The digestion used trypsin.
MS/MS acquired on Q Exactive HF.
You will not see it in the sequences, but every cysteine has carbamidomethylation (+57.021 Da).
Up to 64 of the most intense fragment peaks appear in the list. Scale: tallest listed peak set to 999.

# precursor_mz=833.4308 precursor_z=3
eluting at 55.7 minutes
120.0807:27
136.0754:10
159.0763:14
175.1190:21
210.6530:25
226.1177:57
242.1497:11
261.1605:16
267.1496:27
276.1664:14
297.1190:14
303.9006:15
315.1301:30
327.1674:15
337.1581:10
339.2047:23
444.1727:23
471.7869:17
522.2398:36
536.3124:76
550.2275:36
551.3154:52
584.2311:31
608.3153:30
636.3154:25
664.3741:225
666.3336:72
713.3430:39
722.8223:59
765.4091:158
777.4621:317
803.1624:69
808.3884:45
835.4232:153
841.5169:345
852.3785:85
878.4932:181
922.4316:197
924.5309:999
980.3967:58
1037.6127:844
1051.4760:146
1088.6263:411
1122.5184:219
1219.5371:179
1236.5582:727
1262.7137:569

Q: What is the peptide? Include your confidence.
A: DAQESALHAQANPQLFLQFITR
Match confidence: 99%

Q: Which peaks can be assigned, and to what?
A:
120.0807: imm F
159.0763: a2
175.1190: y1
226.1177: int. PQ
242.1497: int. QL
261.1605: int. LF
276.1664: y2
297.1190: b3-18
315.1301: b3
339.2047: int. PQL
444.1727: b4
536.3124: y4
584.2311: b6-18
664.3741: y5
722.8223: b14-17(2+)
777.4621: y6
852.3785: b8
924.5309: y7
1037.6127: y8
1051.4760: b10
1122.5184: b11
1219.5371: b12-17
1236.5582: b12
1262.7137: y10

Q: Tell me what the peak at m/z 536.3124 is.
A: At m/z 536.3124 the ion is y4, which denotes the last 4 residues (FITR), charge 1+.

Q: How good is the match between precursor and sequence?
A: That is an error of -0.3 ppm, since the calculated m/z is 833.4311.

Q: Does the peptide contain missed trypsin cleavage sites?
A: There are none.

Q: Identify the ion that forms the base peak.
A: m/z 924.5309 is assigned as y7, that is, the last 7 residues (FLQFITR), charge 1+.